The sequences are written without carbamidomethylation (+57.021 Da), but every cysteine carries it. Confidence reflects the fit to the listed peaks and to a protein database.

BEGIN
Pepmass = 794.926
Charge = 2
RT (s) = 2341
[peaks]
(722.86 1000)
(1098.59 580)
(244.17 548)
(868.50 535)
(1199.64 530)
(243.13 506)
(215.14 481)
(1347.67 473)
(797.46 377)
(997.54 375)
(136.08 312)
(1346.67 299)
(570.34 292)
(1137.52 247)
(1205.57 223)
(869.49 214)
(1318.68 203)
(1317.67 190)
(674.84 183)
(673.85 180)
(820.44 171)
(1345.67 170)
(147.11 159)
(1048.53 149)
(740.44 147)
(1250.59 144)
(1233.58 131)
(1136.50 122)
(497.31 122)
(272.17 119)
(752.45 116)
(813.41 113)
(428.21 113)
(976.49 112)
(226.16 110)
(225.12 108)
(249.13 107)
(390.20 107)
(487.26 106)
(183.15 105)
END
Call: Q[Deamidated]LFTTEAGSRPGVPK (98%)
Modifications: deamidation on Q1
Molecular formula: C70H113N19O23
Theoretical neutral mass: 1587.8257 Da
Cleavages seen: 10 of 14
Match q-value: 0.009
Observed mass: 1587.837 Da
Order not shown by the fragments: Q1-L2, S9-R10, P11-V13
Identified fragments: 147.11 y1 | 244.17 y2 | 497.31 y5 | 740.44 y7 | 797.46 y8 | 868.50 y9 | 997.54 y10 | 1098.59 y11 | 1199.64 y12 | 673.85 y13++ | 243.13 b2 | 390.20 b3 | 1345.67 b13 | 226.16 y2-H2O | 225.12 b2-H2O | 215.14 a2 | 1317.67 a13 | 1318.68 a13 isotope

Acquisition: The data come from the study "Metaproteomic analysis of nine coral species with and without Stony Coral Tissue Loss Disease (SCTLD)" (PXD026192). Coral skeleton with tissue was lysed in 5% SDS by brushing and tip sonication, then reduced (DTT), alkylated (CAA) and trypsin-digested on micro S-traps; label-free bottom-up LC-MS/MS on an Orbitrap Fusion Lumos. Recorded for this sample: organism: Colpophyllia natans; material: coral nubbin (tissue with skeleton). Digest: trypsin. The mass spectrometer was Orbitrap Fusion Lumos.